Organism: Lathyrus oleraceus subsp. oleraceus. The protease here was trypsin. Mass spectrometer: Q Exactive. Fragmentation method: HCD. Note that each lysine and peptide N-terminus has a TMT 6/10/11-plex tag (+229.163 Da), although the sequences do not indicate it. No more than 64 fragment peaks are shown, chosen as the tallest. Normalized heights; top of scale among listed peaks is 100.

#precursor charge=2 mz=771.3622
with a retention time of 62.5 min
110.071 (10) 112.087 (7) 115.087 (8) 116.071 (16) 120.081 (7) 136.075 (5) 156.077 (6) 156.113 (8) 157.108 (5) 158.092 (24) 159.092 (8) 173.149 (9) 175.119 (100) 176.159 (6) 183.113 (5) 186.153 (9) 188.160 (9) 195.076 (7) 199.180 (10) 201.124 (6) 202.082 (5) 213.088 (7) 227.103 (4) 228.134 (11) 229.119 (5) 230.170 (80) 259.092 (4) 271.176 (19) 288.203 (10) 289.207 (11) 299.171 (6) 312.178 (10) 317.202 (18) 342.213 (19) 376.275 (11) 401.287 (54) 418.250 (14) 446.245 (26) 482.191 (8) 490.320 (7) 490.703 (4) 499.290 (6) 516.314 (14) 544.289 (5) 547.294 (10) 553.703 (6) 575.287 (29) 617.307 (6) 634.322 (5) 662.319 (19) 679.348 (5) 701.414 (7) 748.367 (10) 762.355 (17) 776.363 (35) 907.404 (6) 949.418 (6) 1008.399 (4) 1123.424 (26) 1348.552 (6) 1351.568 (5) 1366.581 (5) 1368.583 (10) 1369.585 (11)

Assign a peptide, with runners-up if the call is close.
SEESNM[Oxidation]CDLLR (near certain)

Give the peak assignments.
y1 (175.12); y2 (288.20); y3 (401.29); y4 (516.31); b1 (317.20); b2 (446.25); b3 (575.29); b4 (662.32); b5 (776.36); y1-18 (157.11); y1-17 (158.09); y2-17 (271.18); y4-17 (499.29); y8-18 (949.42); b7-18 (1008.40); b8-18 (1123.42); a1 (289.21); a2 (418.25); a3 (547.29); a4 (634.32); a5 (748.37); precursor-18^2+ (762.36); internal-DL-28 (201.12); internal-SN (202.08); internal-DL (229.12); internal-EE (259.09); immonium R-17 (112.09); cleaved tag (230.17)

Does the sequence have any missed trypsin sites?
No, none.